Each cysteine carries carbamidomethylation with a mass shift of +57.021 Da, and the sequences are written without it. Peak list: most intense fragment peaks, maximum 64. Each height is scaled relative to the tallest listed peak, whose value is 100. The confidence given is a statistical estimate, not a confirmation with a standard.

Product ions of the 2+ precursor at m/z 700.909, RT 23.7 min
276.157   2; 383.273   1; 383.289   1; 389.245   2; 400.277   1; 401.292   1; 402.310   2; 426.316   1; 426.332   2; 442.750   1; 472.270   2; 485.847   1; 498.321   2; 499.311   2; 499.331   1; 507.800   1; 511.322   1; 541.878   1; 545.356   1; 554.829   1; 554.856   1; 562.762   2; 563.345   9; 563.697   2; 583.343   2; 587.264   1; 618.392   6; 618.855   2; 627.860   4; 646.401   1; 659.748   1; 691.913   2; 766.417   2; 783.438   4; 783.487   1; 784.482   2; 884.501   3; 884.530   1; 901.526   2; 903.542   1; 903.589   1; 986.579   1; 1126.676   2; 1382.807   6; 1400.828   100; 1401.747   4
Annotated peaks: 276.157 y2, 383.273 b3, 389.245 y3, 442.750 b8^2, 499.331 y4-18, 554.829 b10-17^2, 563.345 b10^2, 618.392 y5, 618.855 b11-18^2, 627.860 b11^2, 691.913 prec-18^2, 766.417 b7-17, 783.438 b7, 884.501 b8, 1400.828 prec
Proposed peptide: LIRN[Deamidated]GLDTKIEK
How sure: very likely
Elemental formula: C61H109N17O20; Monoisotopic mass: 1399.8035 Da; Intensity explained: 73%; Neutral mass: 1399.803 Da; Order not fixed by the main ion series: L1-R3, N4-D7

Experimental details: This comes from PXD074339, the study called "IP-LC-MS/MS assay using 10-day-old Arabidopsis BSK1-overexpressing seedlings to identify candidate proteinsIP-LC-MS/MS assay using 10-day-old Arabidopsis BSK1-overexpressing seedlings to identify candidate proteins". Species: Arabidopsis thaliana. Sample conditions: material: seedlings; time: 10 days; extract: anti-GFP immunoprecipitation. The enzyme used for digestion was trypsin. How were the spectra acquired? On timsTOF Pro, using CID.